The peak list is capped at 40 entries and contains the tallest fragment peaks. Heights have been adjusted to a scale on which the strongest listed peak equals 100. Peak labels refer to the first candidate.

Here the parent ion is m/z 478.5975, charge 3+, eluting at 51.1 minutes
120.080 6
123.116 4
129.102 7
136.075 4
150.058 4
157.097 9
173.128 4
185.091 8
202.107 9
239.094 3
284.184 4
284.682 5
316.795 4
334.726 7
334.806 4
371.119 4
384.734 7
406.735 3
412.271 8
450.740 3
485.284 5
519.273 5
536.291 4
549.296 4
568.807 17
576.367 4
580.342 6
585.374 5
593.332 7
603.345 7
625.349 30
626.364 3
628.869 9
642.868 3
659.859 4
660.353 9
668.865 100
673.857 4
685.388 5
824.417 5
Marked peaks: 150.058 -> y1 | 824.417 -> y7 | 519.273 -> y9 2+ | 568.807 -> y10 2+ | 625.349 -> y11 2+ | 668.865 -> y12 2+ | 185.091 -> b2 | 593.332 -> b11 2+ | 642.868 -> b12 2+ | 659.859 -> y12-H2O 2+ | 660.353 -> y12-NH3 2+ | 157.097 -> a2
ID: PSIVGRPRHQGVM (confidence 99%)
Modified residues: none
Chemical formula: C61H104N22O16S
Calculated monoisotopic mass: 1432.7721 Da
Mass error: -1.0 ppm
Share of listed intensity explained: 59%
Bonds covered: 7 of 12
Precursor neutral mass: 1432.771 Da
Order taken from the database: G5-R6, P7-G11

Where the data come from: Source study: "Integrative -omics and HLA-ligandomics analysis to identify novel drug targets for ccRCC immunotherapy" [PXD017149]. The sample comes from Homo sapiens. The sample: material: tumor tissue; clinical group: clear cell renal cell carcinoma; extract: HLA class II peptides (Tü39 and L243 immunoprecipitation). Note that the peptides were measured with no protease digestion. Mass spectrometer LTQ Orbitrap, fragmentation HCD.